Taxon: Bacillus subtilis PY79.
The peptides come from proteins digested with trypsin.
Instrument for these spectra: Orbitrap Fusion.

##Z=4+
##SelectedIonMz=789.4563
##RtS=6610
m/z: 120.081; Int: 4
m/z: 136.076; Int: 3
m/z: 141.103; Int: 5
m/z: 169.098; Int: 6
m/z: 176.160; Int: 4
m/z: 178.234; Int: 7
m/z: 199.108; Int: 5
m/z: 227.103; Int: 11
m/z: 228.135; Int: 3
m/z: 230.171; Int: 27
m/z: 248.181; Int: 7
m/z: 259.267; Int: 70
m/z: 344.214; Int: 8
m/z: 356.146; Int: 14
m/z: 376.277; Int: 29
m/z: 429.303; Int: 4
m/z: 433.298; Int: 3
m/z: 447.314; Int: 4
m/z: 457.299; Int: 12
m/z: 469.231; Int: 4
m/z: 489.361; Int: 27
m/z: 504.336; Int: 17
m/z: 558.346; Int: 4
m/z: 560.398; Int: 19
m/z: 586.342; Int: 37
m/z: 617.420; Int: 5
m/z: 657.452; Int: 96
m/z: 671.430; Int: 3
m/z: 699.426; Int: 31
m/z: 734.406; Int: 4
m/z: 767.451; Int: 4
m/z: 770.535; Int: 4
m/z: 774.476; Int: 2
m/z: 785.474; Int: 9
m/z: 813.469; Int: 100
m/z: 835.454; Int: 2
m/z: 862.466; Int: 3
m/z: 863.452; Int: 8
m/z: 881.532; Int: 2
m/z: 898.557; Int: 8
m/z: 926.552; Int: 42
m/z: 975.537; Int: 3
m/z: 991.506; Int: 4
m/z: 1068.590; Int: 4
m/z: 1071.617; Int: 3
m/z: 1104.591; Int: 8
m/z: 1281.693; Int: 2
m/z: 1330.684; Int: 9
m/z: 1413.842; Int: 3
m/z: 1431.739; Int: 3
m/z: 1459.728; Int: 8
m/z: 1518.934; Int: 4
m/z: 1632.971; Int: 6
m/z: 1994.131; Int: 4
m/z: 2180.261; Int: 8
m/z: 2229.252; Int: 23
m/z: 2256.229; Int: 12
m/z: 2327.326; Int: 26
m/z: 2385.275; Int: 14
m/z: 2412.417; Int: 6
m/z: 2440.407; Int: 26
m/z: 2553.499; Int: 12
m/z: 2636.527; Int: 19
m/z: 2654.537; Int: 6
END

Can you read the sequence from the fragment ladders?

A neutral mass of 3153.796 Da follows from the precursor at m/z 789.4563 with charge 4+.

For the y series, read from the C-terminus and start from water plus a proton (19.018):
y1 376.277: +357.259 = K(+229.16)
y2 489.361: +113.084 = L/I
y3 560.398: +71.037 = A
y4 657.452: +97.054 = P
y5 770.535: +113.083 = L/I
y? 1518.934: +748.399 = a gap of unknown composition
y? 1632.971: +114.037 = N
y? 2229.252: +596.281 = a gap of unknown composition
Delta (MH+ - last y): 925.55 = a gap of unknown composition

From a start of one proton (1.007), the b ions read from the N-terminal end:
b1 344.214: +343.207 = N with the terminal +229.16
b2 457.299: +113.085 = L/I
b3 586.342: +129.043 = E
b4 699.426: +113.084 = L/I
b5 813.469: +114.043 = N
b6 926.552: +113.083 = L/I
b? 1281.693: +355.141 = a gap of unknown composition
b? 1994.131: +712.438 = a gap of unknown composition
b? 2256.229: +262.098 = a gap (could be D + F, or M + M, in either order)
b? 2385.275: +129.046 = E

b 1281.693 plus y 1632.971 differs from the neutral mass plus two protons by 241.15 = a gap (could be L/I + Q, in either order)
b 1994.131 plus y 1518.934 differs from the neutral mass plus two protons by 357.25 = K(+229.16)

These singly charged ions give only part of the sequence: (tmt)-NLELNL{355.141}{241.15}NK(tmt){262.098}ELPALK(tmt). Leu and Ile weigh the same, so both are written L.

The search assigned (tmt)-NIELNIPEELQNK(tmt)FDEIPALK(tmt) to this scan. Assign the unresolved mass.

355.141 Da is PEE, whose residues add up to 355.138.
241.15 Da is LQ, whose residues add up to 241.143.
262.098 Da is FD, whose residues add up to 262.095.
Calculated mass 3153.789 Da; observed 3153.796 Da.

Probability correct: 99%
Peak identities: 376.277: y1 +K(tmt); 489.361: y2 +L; 560.398: y3 +A; 657.452: y4 +P; 770.535: y5 +I; 1518.934: y9; 1632.971: y10 +N; 2229.252: y15; 344.214: b1 +(tmt)-N; 457.299: b2 +I; 586.342: b3 +E; 699.426: b4 +L; 813.469: b5 +N; 926.552: b6 +I; 1281.693: b9 +PEE; 1994.131: b13; 2256.229: b15 +FD; 2385.275: b16 +E; 429.303: a2; 558.346: a3; 671.430: a4; 785.474: a5; 898.557: a6; 141.103: internal PA-28; 169.098: internal PA; 199.108: internal PE-28; 227.103: internal PE; 228.135: internal LN; 356.146: internal PEE; 469.231: internal IPEE; 734.406: internal NK(tmt)FD; 120.081: F immonium; 230.171: tag ion